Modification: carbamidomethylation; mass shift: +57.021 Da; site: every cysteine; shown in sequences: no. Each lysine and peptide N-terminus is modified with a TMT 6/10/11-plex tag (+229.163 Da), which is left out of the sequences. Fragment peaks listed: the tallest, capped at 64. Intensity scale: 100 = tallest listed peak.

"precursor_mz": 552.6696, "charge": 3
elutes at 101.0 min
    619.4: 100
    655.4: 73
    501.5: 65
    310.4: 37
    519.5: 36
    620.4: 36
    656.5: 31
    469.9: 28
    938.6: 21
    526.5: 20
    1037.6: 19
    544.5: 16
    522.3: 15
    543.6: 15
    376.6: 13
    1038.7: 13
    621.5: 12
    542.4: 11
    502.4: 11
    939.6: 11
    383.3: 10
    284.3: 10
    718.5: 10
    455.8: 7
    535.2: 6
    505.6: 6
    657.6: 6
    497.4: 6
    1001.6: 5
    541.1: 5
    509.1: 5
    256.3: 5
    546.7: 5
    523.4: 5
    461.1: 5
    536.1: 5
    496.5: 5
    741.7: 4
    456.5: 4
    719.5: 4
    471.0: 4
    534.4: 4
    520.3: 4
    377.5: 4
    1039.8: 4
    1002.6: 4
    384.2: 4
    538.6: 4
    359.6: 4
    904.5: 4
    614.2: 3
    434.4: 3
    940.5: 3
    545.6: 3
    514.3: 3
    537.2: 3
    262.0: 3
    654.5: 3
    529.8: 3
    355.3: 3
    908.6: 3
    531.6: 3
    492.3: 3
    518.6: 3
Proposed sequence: QLALPWVPPHLR
Certainty: 99%
Modified residues: only the fixed ones
Elemental formula: C77[13C]4H127N20[15N]O16
Calculated monoisotopic mass: 1654.9874 Da
Precursor mass error: -0.3 ppm
Matched intensity: 68%
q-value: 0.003
Taxon: Homo sapiens
Residues whose order the peaks leave open: Q1-A3, P9-R12
Peak identities:
- y4, 522.3
- y5, 619.4
- y5++, 310.4
- y6, 718.5
- y7, 904.5
- y8, 1001.6
- y8++, 501.5
- b3, 542.4
- b4, 655.4
- b6, 938.6
- b6++, 469.9
- b7, 1037.6
- b7++, 519.5
- a3, 514.3
- y4 isotope, 523.4
- y5 isotope, 620.4
- b4 isotope, 656.5
- y6 isotope, 719.5
- b6 isotope, 939.6
- y8 isotope, 1002.6
- b7 isotope, 1038.7

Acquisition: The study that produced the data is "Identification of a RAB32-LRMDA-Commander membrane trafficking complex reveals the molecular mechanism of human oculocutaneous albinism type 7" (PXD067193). The sample analysed here came from Homo sapiens. Sample details: material: GFP-trap pulldown from cultured cells; treatment: GFP-trap pull-down; method: TMT 10plex, high-pH fractionated, SPS-MS3, Proteome Discoverer result file. The proteins had been digested by trypsin. MS2 fragmentation method: CID. Fragment tolerance: 0.5 m/z.